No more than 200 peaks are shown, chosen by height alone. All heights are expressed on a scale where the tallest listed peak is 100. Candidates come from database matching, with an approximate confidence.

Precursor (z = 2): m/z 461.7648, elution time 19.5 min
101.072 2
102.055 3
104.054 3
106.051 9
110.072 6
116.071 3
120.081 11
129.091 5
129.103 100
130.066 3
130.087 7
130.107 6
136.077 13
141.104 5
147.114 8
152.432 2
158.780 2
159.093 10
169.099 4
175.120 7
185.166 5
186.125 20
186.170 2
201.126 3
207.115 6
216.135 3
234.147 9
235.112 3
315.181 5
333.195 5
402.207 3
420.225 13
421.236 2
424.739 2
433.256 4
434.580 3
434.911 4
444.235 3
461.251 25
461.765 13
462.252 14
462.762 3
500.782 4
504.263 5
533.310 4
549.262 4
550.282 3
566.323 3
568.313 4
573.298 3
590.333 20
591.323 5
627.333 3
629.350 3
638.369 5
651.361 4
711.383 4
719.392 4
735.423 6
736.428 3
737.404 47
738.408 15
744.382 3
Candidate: GKFGLWSK
Match confidence: 0.99
Modified residues: none; Theoretical neutral mass: 921.5072 Da; Error: +8.5 ppm; Protein match: Glycosyl transferase group 1 (DEACI_2084, A0A8S0WR94); Taxon: Acididesulfobacillus acetoxydans; Observed mass: 921.515 Da; Stretches of unproven order: none
Marked peaks:
  129.10 y1-H2O
  737.40 y6
  186.13 b2
  590.33 y5
  738.41 y6 13C
  461.77 prec++
  420.23 y3
  120.08 Imm-F
  159.09 Imm-W
  234.15 y2
  147.11 y1
  130.09 y1-NH3
  130.11 y1-H2O 13C
  333.20 b3
  504.26 internal FGLW
  315.18 b3-H2O
  533.31 y4
  169.10 b2-NH3
  433.26 y7++
  719.39 y6-H2O
  216.14 y2-H2O
  424.74 y7-NH3++

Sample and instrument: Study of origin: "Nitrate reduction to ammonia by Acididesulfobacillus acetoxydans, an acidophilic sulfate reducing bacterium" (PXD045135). Source species: Acididesulfobacillus acetoxydans. For digestion, trypsin was used. Spectra were acquired by HCD fragmentation; the instrument was Orbitrap Exploris 480.